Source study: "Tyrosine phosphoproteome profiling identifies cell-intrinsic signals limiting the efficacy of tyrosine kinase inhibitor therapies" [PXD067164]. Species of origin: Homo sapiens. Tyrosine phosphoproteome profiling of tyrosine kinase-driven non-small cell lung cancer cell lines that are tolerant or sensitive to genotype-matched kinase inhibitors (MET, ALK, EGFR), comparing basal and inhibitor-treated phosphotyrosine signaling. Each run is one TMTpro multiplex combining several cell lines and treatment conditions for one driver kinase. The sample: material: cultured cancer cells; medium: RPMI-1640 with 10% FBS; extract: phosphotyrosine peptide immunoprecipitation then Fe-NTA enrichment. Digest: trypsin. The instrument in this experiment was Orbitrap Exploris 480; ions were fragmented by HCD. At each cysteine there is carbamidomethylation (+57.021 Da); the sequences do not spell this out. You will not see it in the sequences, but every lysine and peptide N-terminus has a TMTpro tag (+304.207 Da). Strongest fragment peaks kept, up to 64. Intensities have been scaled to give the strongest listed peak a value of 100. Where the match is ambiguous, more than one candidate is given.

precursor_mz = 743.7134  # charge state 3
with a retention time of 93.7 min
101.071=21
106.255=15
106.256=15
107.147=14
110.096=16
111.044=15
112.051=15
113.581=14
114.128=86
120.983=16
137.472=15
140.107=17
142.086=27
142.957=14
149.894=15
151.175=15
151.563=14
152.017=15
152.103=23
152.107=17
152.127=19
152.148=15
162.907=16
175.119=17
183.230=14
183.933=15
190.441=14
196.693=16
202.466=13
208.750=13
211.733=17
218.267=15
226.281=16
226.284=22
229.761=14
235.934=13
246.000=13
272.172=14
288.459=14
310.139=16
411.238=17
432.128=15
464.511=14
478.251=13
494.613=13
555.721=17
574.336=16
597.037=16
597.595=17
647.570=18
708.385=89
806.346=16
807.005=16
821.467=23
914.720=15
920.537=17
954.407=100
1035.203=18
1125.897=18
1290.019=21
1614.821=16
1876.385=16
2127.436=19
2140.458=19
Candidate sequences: {"STSQLVNLQPDY(ph)INPR": "fairly high"}
Mods: phosphorylation on Y12
Precursor mass error: +0.9 ppm
Cleavages seen: 6 of 15
Protein: Constitutive coactivator of peroxisome proliferator-activated receptor gamma (FAM120B, Q96EK7)
Measured neutral mass: 2228.118 Da
Order not shown by the fragments: S1-Q4, N7-Q9, P10-N14
Peak annotations:
101.071 → immonium Q
175.119 → y1
272.172 → y2
708.385 → b4
821.467 → b5
920.537 → b6
954.407 → y7